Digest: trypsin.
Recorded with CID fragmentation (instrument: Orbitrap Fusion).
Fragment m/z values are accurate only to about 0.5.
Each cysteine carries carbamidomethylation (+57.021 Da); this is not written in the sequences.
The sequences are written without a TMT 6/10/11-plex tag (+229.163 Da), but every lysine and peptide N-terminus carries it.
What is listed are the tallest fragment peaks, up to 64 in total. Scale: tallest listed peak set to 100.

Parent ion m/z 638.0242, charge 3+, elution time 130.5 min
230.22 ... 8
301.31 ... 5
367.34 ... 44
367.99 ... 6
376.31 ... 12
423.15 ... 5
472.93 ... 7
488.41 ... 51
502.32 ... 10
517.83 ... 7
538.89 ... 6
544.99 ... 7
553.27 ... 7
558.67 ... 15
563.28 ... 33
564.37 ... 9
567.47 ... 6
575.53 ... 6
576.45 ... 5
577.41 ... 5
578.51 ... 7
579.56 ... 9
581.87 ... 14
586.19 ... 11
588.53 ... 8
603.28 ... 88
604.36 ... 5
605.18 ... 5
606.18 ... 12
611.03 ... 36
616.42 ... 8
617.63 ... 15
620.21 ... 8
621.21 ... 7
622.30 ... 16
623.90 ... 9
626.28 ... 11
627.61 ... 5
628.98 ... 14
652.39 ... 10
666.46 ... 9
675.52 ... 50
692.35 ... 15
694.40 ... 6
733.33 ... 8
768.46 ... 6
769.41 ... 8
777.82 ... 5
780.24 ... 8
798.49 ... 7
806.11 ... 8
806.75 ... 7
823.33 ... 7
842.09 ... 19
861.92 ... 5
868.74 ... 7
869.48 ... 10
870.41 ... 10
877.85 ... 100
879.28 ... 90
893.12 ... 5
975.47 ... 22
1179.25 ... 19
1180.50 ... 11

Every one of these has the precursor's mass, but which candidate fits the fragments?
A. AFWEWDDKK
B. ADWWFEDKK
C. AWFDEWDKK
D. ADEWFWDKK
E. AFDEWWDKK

E
The matched b and y ions number 8 for A, 8 for B, 9 for C, 9 for D and 12 for E.

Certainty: 99%
Interpreted peaks:
y_1: 376.31
y_2^2: 367.34
y_4^2: 517.83
y_5^2: 611.03
y_6^2: 675.52
y_8^2: 806.75
b_1: 301.31
b_3: 563.28
b_4: 692.35
y_6-H2O^2: 666.46
y_2 or y_7^2: 733.33
b_3 13C: 564.37